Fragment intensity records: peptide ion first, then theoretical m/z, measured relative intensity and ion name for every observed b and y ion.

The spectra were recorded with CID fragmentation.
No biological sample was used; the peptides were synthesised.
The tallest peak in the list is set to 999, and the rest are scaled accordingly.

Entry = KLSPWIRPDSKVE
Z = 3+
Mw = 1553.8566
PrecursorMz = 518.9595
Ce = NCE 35
mass/charge | int | Annotation
:--- | :--- | :---
148.060 | 10 | y(1)
242.186 | 30 | b(2)
247.129 | 50 | y(2)
329.218 | 20 | b(3)
441.271 | 40 | b(7)++
462.256 | 130 | y(4)
547.311 | 100 | b(9)++
565.304 | 30 | y(9)++
590.827 | 40 | b(10)++
613.830 | 220 | y(10)++
654.875 | 110 | b(11)++
657.346 | 549 | y(11)++
674.336 | 90 | y(6)
704.409 | 270 | b(12)++
713.888 | 999 | y(12)++
830.437 | 10 | y(7)

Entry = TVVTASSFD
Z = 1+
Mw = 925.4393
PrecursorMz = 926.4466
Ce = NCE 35
mass/charge | int | Annotation
:--- | :--- | :---
300.192 | 25 | b(3)
401.239 | 25 | b(4)
455.177 | 75 | y(4)
472.277 | 225 | b(5)
526.214 | 200 | y(5)
559.309 | 275 | b(6)
627.262 | 824 | y(6)
646.341 | 350 | b(7)
726.330 | 524 | y(7)
793.409 | 999 | b(8)

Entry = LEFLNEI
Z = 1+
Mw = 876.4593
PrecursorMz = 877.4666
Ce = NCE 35
mass/charge | int | Annotation
:--- | :--- | :---
375.187 | 110 | y(3)
390.202 | 80 | b(3)
488.271 | 70 | y(4)
503.286 | 90 | b(4)
617.329 | 200 | b(5)
635.340 | 290 | y(5)
746.372 | 999 | b(6)
764.383 | 70 | y(6)

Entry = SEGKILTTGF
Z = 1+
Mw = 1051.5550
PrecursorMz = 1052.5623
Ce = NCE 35
mass/charge | int | Annotation
:--- | :--- | :---
402.198 | 150 | b(4)
425.203 | 30 | y(4)
515.282 | 579 | b(5)
538.287 | 30 | y(5)
628.366 | 949 | b(6)
651.371 | 80 | y(6)
729.414 | 729 | b(7)
779.466 | 60 | y(7)
830.462 | 999 | b(8)
836.488 | 539 | y(8)
887.483 | 519 | b(9)
965.530 | 10 | y(9)

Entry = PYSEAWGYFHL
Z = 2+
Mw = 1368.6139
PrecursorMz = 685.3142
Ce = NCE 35
mass/charge | int | Annotation
:--- | :--- | :---
261.123 | 170 | b(2)
269.161 | 110 | y(2)
348.155 | 90 | b(3)
411.700 | 20 | y(6)++
416.229 | 90 | y(3)
477.198 | 130 | b(4)
548.235 | 210 | b(5)
555.256 | 80 | y(9)++
579.293 | 150 | y(4)
619.767 | 999 | b(10)++
636.314 | 739 | y(5)
734.314 | 340 | b(6)
791.336 | 50 | b(7)
822.393 | 589 | y(6)
893.430 | 300 | y(7)
954.399 | 50 | b(8)
1022.473 | 100 | y(8)
1101.468 | 100 | b(9)
1109.505 | 749 | y(9)
1272.568 | 70 | y(10)

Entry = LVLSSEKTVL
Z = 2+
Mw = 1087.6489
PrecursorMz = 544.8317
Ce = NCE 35
mass/charge | int | Annotation
:--- | :--- | :---
213.160 | 323 | b(2)
231.170 | 73 | y(2)
295.181 | 10 | y(5)++
326.244 | 135 | b(3)
332.218 | 42 | y(3)
338.697 | 21 | y(6)++
379.226 | 31 | b(7)++
382.213 | 21 | y(7)++
413.276 | 354 | b(4)
429.750 | 229 | b(8)++
438.755 | 229 | y(8)++
460.313 | 135 | y(4)
479.284 | 853 | b(9)++
488.290 | 697 | y(9)++
500.308 | 375 | b(5)
589.356 | 114 | y(5)
629.350 | 146 | b(6)
676.388 | 208 | y(6)
757.445 | 94 | b(7)
763.420 | 479 | y(7)
858.493 | 458 | b(8)
876.504 | 999 | y(8)
957.562 | 833 | b(9)
975.572 | 42 | y(9)